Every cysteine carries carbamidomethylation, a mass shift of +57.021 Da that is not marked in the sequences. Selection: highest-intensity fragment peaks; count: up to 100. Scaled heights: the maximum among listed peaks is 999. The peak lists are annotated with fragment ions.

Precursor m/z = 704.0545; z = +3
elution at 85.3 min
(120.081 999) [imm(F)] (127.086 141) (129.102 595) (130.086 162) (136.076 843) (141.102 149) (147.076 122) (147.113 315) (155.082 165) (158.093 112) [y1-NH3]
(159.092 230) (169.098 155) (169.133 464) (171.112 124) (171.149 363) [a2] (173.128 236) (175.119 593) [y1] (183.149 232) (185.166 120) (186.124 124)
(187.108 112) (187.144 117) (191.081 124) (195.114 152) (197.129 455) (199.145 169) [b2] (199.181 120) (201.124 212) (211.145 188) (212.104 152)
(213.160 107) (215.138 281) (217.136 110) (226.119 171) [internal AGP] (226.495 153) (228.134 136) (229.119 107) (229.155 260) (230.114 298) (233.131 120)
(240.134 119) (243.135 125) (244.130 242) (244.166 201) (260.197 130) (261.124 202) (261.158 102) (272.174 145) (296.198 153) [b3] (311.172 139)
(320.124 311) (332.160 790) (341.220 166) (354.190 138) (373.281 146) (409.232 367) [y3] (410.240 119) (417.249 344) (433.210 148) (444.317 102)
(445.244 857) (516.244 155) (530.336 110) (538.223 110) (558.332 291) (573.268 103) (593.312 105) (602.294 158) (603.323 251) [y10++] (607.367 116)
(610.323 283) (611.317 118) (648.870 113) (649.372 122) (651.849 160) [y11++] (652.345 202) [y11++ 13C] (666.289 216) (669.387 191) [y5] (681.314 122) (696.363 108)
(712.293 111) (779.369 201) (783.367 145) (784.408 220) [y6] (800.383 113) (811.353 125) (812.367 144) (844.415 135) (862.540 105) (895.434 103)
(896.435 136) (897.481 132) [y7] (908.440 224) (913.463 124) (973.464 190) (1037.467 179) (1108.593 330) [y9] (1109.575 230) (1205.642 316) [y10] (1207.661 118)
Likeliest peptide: VVPVVADAGPPPNLDFIPHR (confidence 99%)
Modified residues: none; Monoisotopic mass: 2109.1371 Da; Matched intensity: 22%; Bond coverage: 10 of 19; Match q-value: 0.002; Neutral mass: 2109.142 Da

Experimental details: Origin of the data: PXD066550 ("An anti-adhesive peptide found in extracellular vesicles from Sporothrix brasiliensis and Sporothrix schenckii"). The biological material was derived from Sporothrix sp. Extracellular vesicles were isolated from two sporotrichosis agents, Sporothrix brasiliensis and Sporothrix schenckii, grown on solid medium, and their protein cargo was characterised by label-free proteomics to find shared and species-specific components. Three biological replicates per species were run, mostly in technical duplicate. EVs lyophilized, bead-lysed in 8 M urea, reduced (DTT), alkylated (iodoacetamide), trypsin-digested, stage-tip desalted; nanoLC C18 90-min gradient on Orbitrap Exploris 480, DDA with HCD. Protease used: trypsin. The instrument in this experiment was Orbitrap Exploris 480; ions were fragmented by HCD.